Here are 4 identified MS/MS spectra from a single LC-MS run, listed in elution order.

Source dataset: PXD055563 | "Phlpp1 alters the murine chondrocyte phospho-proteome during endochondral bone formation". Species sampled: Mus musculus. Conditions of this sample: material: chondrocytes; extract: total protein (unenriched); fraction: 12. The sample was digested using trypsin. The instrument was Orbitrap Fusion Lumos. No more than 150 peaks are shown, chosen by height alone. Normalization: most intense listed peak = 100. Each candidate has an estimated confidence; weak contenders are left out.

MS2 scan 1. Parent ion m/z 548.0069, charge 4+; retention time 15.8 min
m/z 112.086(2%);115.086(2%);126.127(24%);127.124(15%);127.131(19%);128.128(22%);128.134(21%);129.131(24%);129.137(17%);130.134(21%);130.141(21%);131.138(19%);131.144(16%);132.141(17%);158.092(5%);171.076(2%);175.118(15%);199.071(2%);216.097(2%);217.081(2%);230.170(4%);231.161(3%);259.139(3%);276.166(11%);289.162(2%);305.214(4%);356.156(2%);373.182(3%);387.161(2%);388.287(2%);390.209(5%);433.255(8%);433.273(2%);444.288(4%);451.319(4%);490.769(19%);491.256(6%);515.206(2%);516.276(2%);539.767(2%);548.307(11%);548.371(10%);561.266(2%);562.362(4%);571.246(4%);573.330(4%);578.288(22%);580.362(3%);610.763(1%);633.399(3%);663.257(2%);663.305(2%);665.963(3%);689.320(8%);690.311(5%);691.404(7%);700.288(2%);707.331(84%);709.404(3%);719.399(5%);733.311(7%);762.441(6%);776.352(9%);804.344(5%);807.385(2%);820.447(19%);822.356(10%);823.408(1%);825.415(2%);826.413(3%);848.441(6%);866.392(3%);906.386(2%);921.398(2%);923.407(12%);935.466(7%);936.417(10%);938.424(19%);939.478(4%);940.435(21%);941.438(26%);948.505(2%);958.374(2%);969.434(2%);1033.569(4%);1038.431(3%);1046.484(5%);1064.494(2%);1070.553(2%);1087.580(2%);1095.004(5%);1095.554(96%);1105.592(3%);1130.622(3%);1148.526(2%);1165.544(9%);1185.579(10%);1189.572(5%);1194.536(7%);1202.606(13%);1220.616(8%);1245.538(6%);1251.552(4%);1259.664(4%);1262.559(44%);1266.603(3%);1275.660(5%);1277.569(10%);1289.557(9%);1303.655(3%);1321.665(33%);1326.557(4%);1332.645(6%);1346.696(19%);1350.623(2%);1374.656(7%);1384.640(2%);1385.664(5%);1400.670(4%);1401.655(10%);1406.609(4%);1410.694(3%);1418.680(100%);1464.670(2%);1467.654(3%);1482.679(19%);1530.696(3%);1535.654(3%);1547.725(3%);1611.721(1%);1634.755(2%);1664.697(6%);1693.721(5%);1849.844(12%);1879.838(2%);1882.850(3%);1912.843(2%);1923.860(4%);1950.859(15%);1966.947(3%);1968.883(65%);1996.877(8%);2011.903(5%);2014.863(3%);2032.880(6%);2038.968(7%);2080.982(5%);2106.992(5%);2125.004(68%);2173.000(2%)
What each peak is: 175.118 (y1 +R), 276.166 (y2 +T), 390.209 (y3 +N), 491.256 (y4 +T), 578.288 (y5 +S), 707.331 (y6 +E), 822.356 (y7 +N(deam)), 923.407 (y8 +T), 1038.431 (y9 +D), 1194.536 (y10 +R), 231.161 (b1^2+ +(tmtpro)-R), 719.399 (b3 +EE), 848.441 (b4 +E), 1266.603 (b7 +M(ox)RD), 1482.679 (b9 +TN(deam)), 1611.721 (b10 +E), 158.092 (y1-NH3), 259.139 (y2-NH3), 373.182 (y3-NH3), 561.266 (y5-NH3), 689.320 (y6-H2O), 804.344 (y7-H2O), 906.386 (y8-NH3), 1277.569 (y11-CH4SO), 1406.609 (y12-CH4SO), 1535.654 (y13-CH4SO), 1664.697 (y14-CH4SO), 573.330 (b2-NH3), 1087.580 (b6-CH4SO), 1202.606 (b7-CH4SO), 1303.655 (b8-CH4SO), 1350.623 (b8-NH3), 1418.680 (b9-CH4SO), 1464.670 (b9-H2O), 1547.725 (b10-CH4SO), 1634.755 (b11-CH4SO), 1849.844 (b13-CH4SO), 1996.877 (b14-H2O), 562.362 (a2), 691.404 (a3), 820.447 (a4), 1095.004 (p^2+), 112.086 (imm. R-NH3), 305.214 (whole tag), 126.127 (reporter ion), 127.124 (reporter ion), 127.131 (reporter ion), 128.128 (reporter ion), 128.134 (reporter ion), 129.131 (reporter ion), 129.137 (reporter ion), 130.134 (reporter ion), 130.141 (reporter ion), 131.138 (reporter ion), 131.144 (reporter ion), 132.141 (reporter ion)
Rank 1: (tmtpro)-REEEM(ox)RDTN(deam)ESTNTR - confident
Protein: Transmembrane emp24 domain-containing protein 10 (Tmed10, Q9D1D4)
Position in protein: 171-185
Protein's organism: Mus musculus

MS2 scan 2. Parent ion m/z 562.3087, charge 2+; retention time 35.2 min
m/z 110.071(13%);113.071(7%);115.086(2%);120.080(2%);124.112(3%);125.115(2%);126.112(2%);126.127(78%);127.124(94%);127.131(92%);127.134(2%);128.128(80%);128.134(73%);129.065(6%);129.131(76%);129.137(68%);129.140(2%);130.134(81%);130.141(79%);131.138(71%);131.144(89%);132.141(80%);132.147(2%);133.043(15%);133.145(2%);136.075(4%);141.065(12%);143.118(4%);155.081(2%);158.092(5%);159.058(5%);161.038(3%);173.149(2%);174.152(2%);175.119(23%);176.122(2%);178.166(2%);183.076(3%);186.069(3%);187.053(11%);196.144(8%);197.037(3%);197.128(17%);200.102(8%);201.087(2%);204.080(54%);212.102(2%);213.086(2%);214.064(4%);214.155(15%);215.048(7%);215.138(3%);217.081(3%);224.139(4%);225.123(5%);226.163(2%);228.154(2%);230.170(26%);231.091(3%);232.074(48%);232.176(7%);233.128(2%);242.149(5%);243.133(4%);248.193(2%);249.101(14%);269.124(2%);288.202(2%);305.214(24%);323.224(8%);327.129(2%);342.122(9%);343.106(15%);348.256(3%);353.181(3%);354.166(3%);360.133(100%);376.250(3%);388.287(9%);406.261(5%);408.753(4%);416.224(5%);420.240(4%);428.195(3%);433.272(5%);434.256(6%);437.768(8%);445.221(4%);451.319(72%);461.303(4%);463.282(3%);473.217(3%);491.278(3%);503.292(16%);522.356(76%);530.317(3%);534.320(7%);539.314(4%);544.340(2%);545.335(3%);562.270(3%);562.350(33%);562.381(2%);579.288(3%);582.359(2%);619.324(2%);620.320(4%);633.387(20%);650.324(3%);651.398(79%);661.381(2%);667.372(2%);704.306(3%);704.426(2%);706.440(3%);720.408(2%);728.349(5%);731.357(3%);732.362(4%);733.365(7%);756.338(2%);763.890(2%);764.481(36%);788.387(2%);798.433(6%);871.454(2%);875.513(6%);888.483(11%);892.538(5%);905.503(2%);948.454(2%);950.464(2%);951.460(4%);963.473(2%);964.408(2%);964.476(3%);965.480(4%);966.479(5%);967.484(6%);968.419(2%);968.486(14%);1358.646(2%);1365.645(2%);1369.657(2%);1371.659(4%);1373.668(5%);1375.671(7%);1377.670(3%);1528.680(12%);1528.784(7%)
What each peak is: 451.319 (y1 +K(tmtpro)), 522.356 (y2 +A), 651.398 (y3 +E), 764.481 (y4 +I), 892.538 (y5 +Q), 232.074 (b2 +C(cam)A), 360.133 (b3 +Q), 473.217 (b4 +I), 633.387 (y3-H2O), 875.513 (y5-NH3), 437.768 (y5-H2O^2+), 214.064 (b2-H2O), 342.122 (b3-H2O), 343.106 (b3-NH3), 204.080 (a2), 445.221 (a4), 183.076 (int EA-H2O), 200.102 (int AQ), 201.087 (int EA), 214.155 (int QI-CO), 215.138 (int IE-CO), 225.123 (int IE-H2O), 242.149 (int QI), 243.133 (int IE), 133.043 (imm. C(cam)), 305.214 (whole tag), 126.127 (reporter ion), 127.124 (reporter ion), 127.131 (reporter ion), 127.134 (reporter ion), 128.128 (reporter ion), 128.134 (reporter ion), 129.131 (reporter ion), 129.137 (reporter ion), 129.140 (reporter ion), 130.134 (reporter ion), 130.141 (reporter ion), 131.138 (reporter ion), 131.144 (reporter ion), 132.141 (reporter ion), 132.147 (reporter ion), 133.145 (reporter ion)
Rank 1: C(cam)AQIEAK(tmtpro) - confident
Protein: Nucleosome assembly protein 1-like 1 (Nap1l1, P28656)
Position in protein: 88-94
Protein's organism: Mus musculus

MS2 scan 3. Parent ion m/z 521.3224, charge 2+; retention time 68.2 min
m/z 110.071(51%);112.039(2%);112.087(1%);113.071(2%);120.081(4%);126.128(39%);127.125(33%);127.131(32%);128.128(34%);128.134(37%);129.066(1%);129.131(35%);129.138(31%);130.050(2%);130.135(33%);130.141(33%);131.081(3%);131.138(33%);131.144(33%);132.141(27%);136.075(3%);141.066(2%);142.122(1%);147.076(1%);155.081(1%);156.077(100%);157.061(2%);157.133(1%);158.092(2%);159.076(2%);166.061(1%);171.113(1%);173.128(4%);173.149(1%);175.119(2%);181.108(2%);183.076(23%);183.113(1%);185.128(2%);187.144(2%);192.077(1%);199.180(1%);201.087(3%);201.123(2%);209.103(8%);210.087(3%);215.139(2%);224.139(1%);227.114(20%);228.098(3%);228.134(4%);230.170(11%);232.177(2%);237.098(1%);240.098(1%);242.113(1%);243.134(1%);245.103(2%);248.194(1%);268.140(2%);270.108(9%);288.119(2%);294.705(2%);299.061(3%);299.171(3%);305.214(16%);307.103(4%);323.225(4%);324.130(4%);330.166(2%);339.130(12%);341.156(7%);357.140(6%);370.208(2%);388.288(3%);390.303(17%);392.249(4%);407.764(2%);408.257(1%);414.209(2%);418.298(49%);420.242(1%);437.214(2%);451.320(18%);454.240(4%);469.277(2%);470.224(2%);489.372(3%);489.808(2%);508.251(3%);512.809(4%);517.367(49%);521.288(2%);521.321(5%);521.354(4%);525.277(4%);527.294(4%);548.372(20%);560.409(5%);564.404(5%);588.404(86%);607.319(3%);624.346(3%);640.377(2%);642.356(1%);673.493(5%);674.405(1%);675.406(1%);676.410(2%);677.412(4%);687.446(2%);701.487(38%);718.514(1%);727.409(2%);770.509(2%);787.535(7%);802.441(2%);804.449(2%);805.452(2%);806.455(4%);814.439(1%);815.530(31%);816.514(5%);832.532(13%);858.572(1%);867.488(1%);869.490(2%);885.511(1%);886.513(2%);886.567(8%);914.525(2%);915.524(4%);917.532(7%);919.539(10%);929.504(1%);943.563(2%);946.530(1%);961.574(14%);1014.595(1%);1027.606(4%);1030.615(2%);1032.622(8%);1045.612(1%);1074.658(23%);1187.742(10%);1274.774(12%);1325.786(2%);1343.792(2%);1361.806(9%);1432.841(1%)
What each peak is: 156.077 (y1 +H), 227.114 (y2 +A), 341.156 (y3 +N), 454.240 (y4 +L), 525.277 (y5 +A), 624.346 (y6 +V), 418.298 (b1 +(tmtpro)-I), 517.367 (b2 +V), 588.404 (b3 +A), 701.487 (b4 +L), 815.530 (b5 +N), 886.567 (b6 +A), 209.103 (y2-H2O), 324.130 (y3-NH3), 437.214 (y4-NH3), 508.251 (y5-NH3), 607.319 (y6-NH3), 390.303 (a1), 489.372 (a2), 560.409 (a3), 673.493 (a4), 787.535 (a5), 858.572 (a6), 512.809 (p-NH3^2+), 521.321 (p^2+), 157.133 (int AL-CO), 171.113 (int VA), 185.128 (int AL), 228.134 (int LN), 299.171 (int ALN), 370.208 (int ALNA), 110.071 (imm. H), 305.214 (whole tag), 126.128 (reporter ion), 127.125 (reporter ion), 127.131 (reporter ion), 128.128 (reporter ion), 128.134 (reporter ion), 129.131 (reporter ion), 129.138 (reporter ion), 130.135 (reporter ion), 130.141 (reporter ion), 131.138 (reporter ion), 131.144 (reporter ion), 132.141 (reporter ion)
Rank 1: (tmtpro)-IVALNAH - confident

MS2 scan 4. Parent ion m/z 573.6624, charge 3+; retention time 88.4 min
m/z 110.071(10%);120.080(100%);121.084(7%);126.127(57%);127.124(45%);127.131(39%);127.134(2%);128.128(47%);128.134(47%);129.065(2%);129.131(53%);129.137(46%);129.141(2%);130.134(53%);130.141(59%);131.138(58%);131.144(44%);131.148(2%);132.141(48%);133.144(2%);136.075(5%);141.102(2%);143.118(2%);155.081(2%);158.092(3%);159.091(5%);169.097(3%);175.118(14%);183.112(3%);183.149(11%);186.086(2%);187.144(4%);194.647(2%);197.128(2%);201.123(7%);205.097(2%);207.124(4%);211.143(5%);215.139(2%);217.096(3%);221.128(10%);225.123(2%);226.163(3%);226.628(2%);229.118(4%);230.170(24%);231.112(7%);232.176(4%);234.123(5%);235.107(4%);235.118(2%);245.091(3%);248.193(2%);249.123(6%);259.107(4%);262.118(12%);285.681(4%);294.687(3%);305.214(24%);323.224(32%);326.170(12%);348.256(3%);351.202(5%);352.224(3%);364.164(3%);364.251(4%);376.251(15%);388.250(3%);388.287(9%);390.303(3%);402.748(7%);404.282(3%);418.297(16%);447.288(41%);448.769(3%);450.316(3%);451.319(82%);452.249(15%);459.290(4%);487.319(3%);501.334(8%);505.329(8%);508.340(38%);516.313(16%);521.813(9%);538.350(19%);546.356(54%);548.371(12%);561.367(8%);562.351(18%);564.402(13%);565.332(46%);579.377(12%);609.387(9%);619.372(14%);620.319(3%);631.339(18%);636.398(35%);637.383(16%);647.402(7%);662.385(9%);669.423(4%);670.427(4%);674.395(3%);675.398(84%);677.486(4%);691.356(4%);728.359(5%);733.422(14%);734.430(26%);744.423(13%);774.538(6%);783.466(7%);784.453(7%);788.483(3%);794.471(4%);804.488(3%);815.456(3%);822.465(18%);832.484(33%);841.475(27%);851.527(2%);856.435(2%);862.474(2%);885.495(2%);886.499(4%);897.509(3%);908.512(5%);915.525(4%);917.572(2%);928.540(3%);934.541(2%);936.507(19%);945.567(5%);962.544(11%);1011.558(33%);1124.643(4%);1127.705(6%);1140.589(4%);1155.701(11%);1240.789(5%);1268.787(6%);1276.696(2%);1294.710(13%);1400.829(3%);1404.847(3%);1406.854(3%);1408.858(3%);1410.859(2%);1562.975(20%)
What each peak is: 451.319 (y1 +K(tmtpro)), 226.163 (y1^2+), 508.340 (y2 +G), 637.383 (y3 +E), 784.453 (y4 +F), 885.495 (y5 +T), 452.249 (b1 +(tmtpro)-M(ox)), 565.332 (b2 +L), 662.385 (b3 +P), 733.422 (b4 +A), 832.484 (b5 +V), 619.372 (y3-H2O), 501.334 (b2-CH4SO), 669.423 (b4-CH4SO), 915.525 (b6-H2O), 120.080 (imm. F), 305.214 (whole tag), 126.127 (reporter ion), 127.124 (reporter ion), 127.131 (reporter ion), 127.134 (reporter ion), 128.128 (reporter ion), 128.134 (reporter ion), 129.131 (reporter ion), 129.137 (reporter ion), 129.141 (reporter ion), 130.134 (reporter ion), 130.141 (reporter ion), 131.138 (reporter ion), 131.144 (reporter ion), 131.148 (reporter ion), 132.141 (reporter ion), 133.144 (reporter ion), 121.084 (imm. F isotope), 670.427 (b4-CH4SO isotope), 734.430 (b4 isotope), 886.499 (y5 isotope)
Rank 1: (tmtpro)-M(ox)LPAVTFEGK(tmtpro) with an M+2 precursor - fairly confident
Protein: UDP-N-acetylhexosamine pyrophosphorylase-like protein 1 (Uap1l1, Q3TW96)
Position in protein: 201-210
Protein's organism: Mus musculus